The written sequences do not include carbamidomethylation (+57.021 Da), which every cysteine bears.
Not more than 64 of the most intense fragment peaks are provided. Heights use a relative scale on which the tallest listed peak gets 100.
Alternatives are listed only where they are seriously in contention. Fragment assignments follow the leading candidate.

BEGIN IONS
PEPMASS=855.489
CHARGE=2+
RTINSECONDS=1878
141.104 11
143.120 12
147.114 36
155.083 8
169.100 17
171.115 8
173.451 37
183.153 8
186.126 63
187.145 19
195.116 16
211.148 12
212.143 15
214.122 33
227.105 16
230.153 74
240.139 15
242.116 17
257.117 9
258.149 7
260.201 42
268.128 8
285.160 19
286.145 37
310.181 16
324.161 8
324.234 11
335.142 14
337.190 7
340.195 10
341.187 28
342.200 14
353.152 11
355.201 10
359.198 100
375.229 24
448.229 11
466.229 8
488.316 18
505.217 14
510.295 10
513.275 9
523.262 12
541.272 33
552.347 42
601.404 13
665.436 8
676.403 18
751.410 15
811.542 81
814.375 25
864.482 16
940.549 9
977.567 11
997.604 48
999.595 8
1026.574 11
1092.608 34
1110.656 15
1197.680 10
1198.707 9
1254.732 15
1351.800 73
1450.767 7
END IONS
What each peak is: 147.114 y1 +K | 260.201 y2 +I | 375.229 y3 +D | 488.316 y4 +L | 601.404 y5 +L | 811.542 y7 +PL | 997.604 y9 +GE | 1254.732 y12 +GSL | 1351.800 y13 +P | 676.403 y13(2+) | 230.153 b2 +TK | 359.198 b3 +E | 513.275 b5 +PG | 212.143 b2-H2O | 341.187 b3-H2O | 143.120 internal LG-CO | 155.083 internal PG | 171.115 internal LG | 183.153 internal PL-CO | 211.148 internal PL | 227.105 internal EP | 240.139 internal KE-H2O | 242.116 internal PGS | 258.149 internal KE | 324.234 internal PLL | 337.190 internal KEP-H2O | 355.201 internal KEP | 541.272 internal PGSLGE | 552.347 internal PLLLD | 665.436 internal PLLLDI
Candidate: TKEPGSLGEPLLLDIK (99%)
Elemental formula: C77H132N18O25; Protein: Pyruvate:ferredoxin (Flavodoxin) oxidoreductase (nifJ, A0A3P1VZP4); Location: 330-345; Organism: Fusobacterium nucleatum

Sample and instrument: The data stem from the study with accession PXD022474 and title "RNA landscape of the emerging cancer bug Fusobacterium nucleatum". Species of origin: Fusobacterium nucleatum subsp. nucleatum ATCC 23726. Recorded for this sample: strain: ATCC 23726. The enzyme used for digestion was trypsin. Tandem mass spectra were obtained on Orbitrap Fusion by means of HCD fragmentation.